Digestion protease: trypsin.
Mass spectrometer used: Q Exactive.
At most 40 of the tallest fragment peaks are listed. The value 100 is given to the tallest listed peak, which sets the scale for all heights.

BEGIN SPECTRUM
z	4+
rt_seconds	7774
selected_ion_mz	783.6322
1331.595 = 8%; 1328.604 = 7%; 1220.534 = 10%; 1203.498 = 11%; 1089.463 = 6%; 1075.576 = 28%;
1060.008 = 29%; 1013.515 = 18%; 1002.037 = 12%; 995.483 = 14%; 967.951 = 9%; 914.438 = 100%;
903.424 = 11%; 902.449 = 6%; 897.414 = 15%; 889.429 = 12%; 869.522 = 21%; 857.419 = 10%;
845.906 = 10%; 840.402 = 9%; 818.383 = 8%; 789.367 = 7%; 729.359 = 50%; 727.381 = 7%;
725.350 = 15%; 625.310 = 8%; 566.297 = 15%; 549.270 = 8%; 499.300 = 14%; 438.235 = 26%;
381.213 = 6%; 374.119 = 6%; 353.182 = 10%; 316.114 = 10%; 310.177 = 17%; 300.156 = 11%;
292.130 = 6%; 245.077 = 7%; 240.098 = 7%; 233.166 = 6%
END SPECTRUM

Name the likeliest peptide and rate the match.
#1 ALDEEMERDNKVFILGEEVGQYQGAYK: very high, 99%

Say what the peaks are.
245.077 internal-DE, 292.130 internal-QY, 300.156 b3, 310.177 y2, 316.114 internal-GEE, 374.119 internal-DEE, 381.213 y3, 438.235 y4, 549.270 y5-NH3, 566.297 y5, 729.359 y6, 789.367 b13^2+, 840.402 y7-NH3, 845.906 b14^2+, 857.419 y7, 897.414 y8-NH3, 902.449 b15^2+, 914.438 y8, 995.483 b17^2+, 1013.515 y9, 1060.008 b18^2+, 1089.463 b9, 1203.498 b10, 1328.604 y12, 1331.595 b11

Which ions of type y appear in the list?
y2, y3, y4, y5, y6, y7, y8, y9 and y12.

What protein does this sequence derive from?
Pyruvate dehydrogenase E1 component subunit beta (C3747_20g79, A0A2V2XA32, Trypanosoma cruzi), residues 31 to 57 (not unique: other genes encoding it, 1).